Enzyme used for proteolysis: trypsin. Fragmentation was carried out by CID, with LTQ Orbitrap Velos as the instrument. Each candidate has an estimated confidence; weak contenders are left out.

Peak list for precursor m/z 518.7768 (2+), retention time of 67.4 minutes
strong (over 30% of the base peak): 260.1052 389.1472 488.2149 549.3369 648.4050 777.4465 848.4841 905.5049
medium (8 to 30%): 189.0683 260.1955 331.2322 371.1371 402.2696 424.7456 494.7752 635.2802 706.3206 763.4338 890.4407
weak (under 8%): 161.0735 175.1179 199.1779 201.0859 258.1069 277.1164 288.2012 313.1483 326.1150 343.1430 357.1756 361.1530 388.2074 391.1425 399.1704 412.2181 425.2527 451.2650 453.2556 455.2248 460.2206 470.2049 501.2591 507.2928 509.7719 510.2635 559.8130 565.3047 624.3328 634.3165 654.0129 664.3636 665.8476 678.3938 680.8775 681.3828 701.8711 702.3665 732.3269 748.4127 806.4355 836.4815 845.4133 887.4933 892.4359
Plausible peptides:
- MGAEVFAALK	99%
Modified residues: none
Chemical formula: C47H77N11O13S
Monoisotopic mass: 1035.5423 Da
Precursor mass error: -3.1 ppm
Matched intensity: 86%
Cleavages seen: 9 of 9
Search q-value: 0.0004
Order taken from the database: none
What each peak is: 905.5049 is y9, 549.3369 is y5, 648.4050 is y6, 777.4465 is y7, 389.1472 is b4, 848.4841 is y8, 488.2149 is b5, 260.1052 is b3, 402.2696 is y4, 189.0683 is b2, 890.4407 is b9, 331.2322 is y3, 260.1955 is y2, 424.7456 is y8(2+), 635.2802 is b6, 706.3206 is b7, 371.1371 is b4-H2O, 460.2206 is a5, 470.2049 is b5-H2O, 361.1530 is a4, 510.2635 is precursor-NH3(2+), 509.7719 is precursor-H2O(2+), 357.1756 is int GAEV, 887.4933 is y9-H2O, 201.0859 is int AE, 258.1069 is int GAE, 161.0735 is a2, 453.2556 is y9(2+)